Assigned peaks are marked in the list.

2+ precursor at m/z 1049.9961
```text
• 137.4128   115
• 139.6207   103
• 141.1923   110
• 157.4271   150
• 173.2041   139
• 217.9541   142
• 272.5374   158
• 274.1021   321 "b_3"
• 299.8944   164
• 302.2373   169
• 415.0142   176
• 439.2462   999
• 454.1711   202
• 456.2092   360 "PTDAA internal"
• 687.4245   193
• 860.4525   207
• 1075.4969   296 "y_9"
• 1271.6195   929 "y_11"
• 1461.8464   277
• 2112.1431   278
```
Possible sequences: {"SADVPTDAAPVPMEIDVDEK": "about even"}
Precursor neutral mass: 2097.978 Da

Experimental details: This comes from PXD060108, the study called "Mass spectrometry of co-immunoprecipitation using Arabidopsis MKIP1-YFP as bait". Sample organism: Arabidopsis thaliana. Enzyme: trypsin. The data come from Q Exactive. Fragment peaks have been charge-reduced to 1+ wherever their charge could be determined.